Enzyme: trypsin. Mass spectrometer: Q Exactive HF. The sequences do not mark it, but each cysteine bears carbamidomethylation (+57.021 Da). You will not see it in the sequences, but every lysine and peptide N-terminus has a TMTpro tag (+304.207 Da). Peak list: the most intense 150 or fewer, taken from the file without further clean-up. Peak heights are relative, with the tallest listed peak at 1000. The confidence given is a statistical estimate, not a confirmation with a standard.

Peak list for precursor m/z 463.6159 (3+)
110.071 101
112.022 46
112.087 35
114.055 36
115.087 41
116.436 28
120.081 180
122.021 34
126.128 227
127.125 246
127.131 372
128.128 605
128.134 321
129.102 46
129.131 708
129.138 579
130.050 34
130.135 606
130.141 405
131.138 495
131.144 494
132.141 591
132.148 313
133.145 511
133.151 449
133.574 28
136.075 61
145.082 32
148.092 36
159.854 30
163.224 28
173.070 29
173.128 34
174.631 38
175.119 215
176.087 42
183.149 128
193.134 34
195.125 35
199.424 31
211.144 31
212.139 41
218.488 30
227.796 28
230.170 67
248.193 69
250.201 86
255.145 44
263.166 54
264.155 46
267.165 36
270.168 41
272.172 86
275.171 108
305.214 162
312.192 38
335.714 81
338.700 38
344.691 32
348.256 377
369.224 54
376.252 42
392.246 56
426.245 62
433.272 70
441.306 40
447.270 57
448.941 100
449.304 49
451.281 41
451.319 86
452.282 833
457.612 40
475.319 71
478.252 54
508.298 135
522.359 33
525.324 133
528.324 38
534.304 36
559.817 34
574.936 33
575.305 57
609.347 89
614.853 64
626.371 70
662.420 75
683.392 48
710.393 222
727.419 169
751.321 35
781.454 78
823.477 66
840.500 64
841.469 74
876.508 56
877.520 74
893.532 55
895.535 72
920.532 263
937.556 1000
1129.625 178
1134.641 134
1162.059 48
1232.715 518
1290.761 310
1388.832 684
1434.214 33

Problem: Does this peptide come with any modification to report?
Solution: No, none.

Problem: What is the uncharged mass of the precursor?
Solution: It comes to 1387.826 Da, via (m/z − 1.00728) × 3.

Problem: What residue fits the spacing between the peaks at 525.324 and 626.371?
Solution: The difference is 101.047, which corresponds to threonine (T), residue mass 101.048.

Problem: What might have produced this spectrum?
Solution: FPITTPRPR, 99%

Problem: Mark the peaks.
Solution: immonium R-NH3 at 112.087, immonium F at 120.081, tag reporter at 126.128, tag reporter at 127.125, tag reporter at 127.131, tag reporter at 128.128, tag reporter at 128.134, tag reporter at 129.131, tag reporter at 129.138, tag reporter at 130.135, tag reporter at 130.141, tag reporter at 131.138, tag reporter at 131.144, tag reporter at 132.141, tag reporter at 132.148, tag reporter at 133.145, tag reporter at 133.151, y1+ at 175.119, y2-NH3+ at 255.145, y4++ at 263.166, y2+ at 272.172, whole tag at 305.214, internal PIT at 312.192, b1+ at 452.282, parent-H2O+++ at 457.612, y4-NH3+ at 508.298, y4+ at 525.324, y5-NH3+ at 609.347, y5+ at 626.371, b3+ at 662.420, y6-NH3+ at 710.393, y6+ at 727.419, y7-NH3+ at 823.477, y7+ at 840.500, y8-NH3+ at 920.532, y8+ at 937.556, parent+ at 1388.832

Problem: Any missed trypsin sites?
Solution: There are none.

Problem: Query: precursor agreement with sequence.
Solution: The mass error is -0.1 ppm, as the calculated m/z is 463.6160.

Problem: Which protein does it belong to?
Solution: Hyaluronan and proteoglycan link protein 2 (Hapln2, Q9ESM2), residues 303 to 311.

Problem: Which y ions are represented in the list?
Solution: y1, y2, y4, y5, y6, y7 and y8.